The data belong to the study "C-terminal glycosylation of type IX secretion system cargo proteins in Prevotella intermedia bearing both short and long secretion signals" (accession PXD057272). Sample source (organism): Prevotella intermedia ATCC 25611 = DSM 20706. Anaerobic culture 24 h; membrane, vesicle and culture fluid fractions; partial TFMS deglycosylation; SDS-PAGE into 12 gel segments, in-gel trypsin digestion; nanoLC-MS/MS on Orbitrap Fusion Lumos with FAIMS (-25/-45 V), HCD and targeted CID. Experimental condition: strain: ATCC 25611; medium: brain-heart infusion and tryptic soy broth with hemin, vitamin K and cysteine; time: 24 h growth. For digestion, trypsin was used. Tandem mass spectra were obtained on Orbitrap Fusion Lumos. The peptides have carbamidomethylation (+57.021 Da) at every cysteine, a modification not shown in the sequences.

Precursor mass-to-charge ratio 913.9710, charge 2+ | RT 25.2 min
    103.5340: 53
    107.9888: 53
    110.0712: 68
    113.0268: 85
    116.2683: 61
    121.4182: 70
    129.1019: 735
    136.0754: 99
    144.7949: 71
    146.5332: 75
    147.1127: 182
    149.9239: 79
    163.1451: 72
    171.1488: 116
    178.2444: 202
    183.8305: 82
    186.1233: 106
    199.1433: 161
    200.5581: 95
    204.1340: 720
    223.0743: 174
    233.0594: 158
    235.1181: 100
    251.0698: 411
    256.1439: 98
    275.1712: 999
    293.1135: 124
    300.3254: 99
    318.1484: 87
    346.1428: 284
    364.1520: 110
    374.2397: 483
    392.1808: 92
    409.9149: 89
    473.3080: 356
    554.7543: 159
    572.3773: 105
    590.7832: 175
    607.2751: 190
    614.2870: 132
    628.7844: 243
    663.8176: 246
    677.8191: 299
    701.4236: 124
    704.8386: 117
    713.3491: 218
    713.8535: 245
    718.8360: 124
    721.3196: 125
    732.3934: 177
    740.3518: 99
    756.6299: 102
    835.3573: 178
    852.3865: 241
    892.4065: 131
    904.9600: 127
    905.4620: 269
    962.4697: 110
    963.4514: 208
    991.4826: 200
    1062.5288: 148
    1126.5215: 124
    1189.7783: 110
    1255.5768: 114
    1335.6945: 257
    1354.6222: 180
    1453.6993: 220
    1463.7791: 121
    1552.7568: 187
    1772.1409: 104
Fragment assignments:
* 147.1127 = y1 +K
* 204.1340 = y2 +G
* 275.1712 = y3 +A
* 374.2397 = y4 +V
* 473.3080 = y5 +V
* 572.3773 = y6 +V
* 701.4236 = y7 +E
* 1335.6945 = y12
* 1463.7791 = y13 +K
* 732.3934 = y13^2
* 251.0698 = b2 +M(+31.99)S
* 364.1520 = b3 +I
* 607.2751 = b5 +KD
* 721.3196 = b6 +N
* 835.3573 = b7 +N
* 963.4514 = b8 +K
* 1126.5215 = b9 +Y
* 1255.5768 = b10 +E
* 1354.6222 = b11 +V
* 677.8191 = b11^2
* 1453.6993 = b12 +V
* 1552.7568 = b13 +V
* 129.1019 = y1-18
* 186.1233 = y2-18
* 233.0594 = b2-18
* 346.1428 = b3-18
* 554.7543 = b9-18^2
* 718.8360 = b12-17^2
* 223.0743 = a2
* 904.9600 = precursor-18^2
* 905.4620 = precursor-17^2
* 171.1488 = internal VV-28
* 199.1433 = internal VV
* 293.1135 = internal YE
* 392.1808 = internal YEV
* 136.0754 = imm(Y)
Candidate: M(+31.99)SIKDNNKYEVVVAGK - probable
Calculated mass: 1825.9244 Da; Error: +1.7 ppm; Share of listed intensity explained: 67%; Backbone bonds with an ion: 14 of 15; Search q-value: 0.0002